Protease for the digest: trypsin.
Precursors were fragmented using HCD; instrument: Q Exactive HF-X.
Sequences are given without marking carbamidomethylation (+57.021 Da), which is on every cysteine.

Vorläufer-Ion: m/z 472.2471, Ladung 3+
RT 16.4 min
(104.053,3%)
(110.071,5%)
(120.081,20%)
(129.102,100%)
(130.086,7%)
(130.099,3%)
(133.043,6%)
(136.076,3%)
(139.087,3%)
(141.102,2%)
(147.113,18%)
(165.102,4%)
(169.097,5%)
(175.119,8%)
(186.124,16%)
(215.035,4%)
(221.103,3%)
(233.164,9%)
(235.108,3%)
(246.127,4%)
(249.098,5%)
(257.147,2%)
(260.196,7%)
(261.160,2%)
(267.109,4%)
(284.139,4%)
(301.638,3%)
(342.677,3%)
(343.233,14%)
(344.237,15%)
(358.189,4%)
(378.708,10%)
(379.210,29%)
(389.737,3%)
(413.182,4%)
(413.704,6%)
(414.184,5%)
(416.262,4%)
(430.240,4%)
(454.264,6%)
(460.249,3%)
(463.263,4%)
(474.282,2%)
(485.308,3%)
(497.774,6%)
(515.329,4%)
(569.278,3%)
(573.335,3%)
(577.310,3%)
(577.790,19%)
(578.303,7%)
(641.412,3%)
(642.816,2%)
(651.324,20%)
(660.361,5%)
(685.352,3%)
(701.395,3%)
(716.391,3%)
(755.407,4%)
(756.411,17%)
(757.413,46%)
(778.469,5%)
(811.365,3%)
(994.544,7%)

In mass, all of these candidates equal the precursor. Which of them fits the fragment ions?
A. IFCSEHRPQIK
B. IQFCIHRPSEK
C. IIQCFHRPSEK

Result: A, IFCSEHRPQIK.

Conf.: confident
Peak labels:
  129.102 y1-H2O+
  651.324 y10++
  120.081 immonium F
  577.790 y9++
  147.113 y1+
  233.164 a2+
  260.196 y2+
  130.086 y1-NH3+
  994.544 y8+
  497.774 y8++
  133.043 immonium C(cam)
  110.071 immonium H
  778.469 y6+
  485.308 y4+
  641.412 y5+
  389.737 y6++
  642.816 y10-NH3++
  261.160 b2+